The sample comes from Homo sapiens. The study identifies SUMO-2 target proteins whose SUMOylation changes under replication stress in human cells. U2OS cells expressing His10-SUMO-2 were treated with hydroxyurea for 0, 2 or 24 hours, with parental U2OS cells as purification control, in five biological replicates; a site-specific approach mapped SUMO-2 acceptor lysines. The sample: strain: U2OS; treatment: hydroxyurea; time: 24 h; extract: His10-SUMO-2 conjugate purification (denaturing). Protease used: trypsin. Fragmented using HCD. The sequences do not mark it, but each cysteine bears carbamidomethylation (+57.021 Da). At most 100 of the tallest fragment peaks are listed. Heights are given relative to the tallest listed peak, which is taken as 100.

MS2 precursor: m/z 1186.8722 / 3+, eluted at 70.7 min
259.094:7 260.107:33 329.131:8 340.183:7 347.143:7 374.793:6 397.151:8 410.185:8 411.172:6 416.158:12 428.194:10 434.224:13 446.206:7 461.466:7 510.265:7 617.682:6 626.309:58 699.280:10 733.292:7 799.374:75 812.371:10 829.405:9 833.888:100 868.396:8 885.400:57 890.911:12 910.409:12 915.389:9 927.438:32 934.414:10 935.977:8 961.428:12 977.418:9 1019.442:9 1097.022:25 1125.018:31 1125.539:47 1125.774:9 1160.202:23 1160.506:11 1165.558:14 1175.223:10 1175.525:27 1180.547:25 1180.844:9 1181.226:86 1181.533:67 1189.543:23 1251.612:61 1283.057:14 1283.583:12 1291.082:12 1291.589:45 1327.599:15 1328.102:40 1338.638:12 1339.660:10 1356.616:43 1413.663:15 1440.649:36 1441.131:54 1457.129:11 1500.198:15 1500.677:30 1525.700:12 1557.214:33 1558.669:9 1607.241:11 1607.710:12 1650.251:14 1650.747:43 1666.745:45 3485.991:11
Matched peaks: {"833.888": "y15++", "799.374": "y7", "1251.612": "y11", "626.309": "y11++", "1666.745": "y15", "1356.616": "y25++", "1650.747": "y31++ M+1", "1557.214": "y29++", "260.107": "b2", "927.438": "y8", "1125.018": "y21++", "1180.547": "y22-NH3++", "1500.198": "y28++", "1650.251": "y31++", "434.224": "y4", "890.911": "y16++", "961.428": "b9-NH3", "910.409": "y8-NH3", "1291.082": "y24++", "1338.638": "y12", "416.158": "int(PCAS)", "934.414": "y17++", "428.194": "b4-H2O", "1180.844": "precursor-H2O+++", "329.131": "b3-H2O", "446.206": "b4", "347.143": "b3"}
Call: QMSVNSSIMGM[Oxidation]QGPNLSNPCASPQVQPMHSEAK, good
Elemental formula: C144H236N44O51S5
Organism: Homo sapiens
Precursor neutral mass: 3557.595 Da
Residues whose order the peaks leave open: Q1-M2, S6-I8, G10-Q12, G13-L16, P19-A21, P23-V25, P27-H29, S30-K33